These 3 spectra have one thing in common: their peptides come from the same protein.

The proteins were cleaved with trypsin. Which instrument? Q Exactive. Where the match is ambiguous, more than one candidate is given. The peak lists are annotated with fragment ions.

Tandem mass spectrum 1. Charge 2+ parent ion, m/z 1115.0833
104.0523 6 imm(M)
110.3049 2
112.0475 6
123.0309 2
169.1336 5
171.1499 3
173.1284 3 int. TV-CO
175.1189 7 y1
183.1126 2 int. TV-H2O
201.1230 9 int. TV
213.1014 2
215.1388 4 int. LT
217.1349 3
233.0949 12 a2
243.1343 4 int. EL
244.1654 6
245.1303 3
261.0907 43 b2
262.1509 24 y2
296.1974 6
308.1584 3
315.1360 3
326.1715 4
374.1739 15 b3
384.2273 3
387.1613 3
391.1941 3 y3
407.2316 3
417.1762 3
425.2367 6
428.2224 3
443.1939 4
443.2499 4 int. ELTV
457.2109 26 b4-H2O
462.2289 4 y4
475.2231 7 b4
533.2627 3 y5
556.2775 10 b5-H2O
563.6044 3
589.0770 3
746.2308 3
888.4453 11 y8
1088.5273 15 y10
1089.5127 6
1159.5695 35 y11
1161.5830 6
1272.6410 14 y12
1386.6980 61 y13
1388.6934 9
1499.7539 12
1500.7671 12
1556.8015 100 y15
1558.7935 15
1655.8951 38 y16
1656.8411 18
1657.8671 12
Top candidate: MELTVVGINIAAENLQAAESR - 99%

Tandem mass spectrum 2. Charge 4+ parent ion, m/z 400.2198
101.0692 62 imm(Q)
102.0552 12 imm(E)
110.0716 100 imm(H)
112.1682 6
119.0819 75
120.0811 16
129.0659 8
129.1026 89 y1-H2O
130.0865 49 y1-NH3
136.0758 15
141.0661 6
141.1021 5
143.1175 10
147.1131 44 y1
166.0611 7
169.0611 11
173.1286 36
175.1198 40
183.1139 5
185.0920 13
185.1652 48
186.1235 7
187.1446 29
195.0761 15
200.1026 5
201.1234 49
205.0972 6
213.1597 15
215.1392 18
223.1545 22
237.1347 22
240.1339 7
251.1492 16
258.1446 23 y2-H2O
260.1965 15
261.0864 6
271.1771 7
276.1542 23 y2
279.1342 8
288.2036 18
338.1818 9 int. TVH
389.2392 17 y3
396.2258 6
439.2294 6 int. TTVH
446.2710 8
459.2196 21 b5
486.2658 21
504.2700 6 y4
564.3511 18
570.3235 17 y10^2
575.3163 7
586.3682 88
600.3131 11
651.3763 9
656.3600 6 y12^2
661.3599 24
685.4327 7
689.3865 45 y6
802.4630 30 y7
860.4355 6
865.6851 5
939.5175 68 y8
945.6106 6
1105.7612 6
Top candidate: TQGATTVHIGKDIEK - 99%

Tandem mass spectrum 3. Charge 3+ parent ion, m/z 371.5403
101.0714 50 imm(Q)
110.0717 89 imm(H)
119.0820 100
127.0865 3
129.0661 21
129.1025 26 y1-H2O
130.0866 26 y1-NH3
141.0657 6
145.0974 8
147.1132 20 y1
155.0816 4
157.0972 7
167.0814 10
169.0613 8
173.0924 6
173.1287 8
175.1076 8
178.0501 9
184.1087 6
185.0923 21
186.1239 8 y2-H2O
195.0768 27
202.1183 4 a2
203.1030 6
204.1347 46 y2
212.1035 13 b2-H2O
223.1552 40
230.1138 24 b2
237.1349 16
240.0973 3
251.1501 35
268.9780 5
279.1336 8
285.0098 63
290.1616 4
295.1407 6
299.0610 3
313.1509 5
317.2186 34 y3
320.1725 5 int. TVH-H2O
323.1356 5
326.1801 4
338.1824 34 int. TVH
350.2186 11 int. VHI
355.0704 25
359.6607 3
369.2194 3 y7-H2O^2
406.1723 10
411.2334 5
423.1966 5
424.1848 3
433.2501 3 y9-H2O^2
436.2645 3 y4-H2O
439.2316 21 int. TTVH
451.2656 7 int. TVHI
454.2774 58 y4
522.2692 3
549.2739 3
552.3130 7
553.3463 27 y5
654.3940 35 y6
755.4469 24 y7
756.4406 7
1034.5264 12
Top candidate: TQGATTVHIGK - 99%

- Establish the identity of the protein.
  Flagellin (TPE_2205, S6A8Z3, Treponema pedis).

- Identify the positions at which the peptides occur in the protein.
  TQGATTVHIGK (9-19), TQGATTVHIGKDIEK (9-23), MELTVVGINIAAENLQAAESR (218-238).

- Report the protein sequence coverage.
  The peptides cover 36 of the 280 residues, i.e. 13%.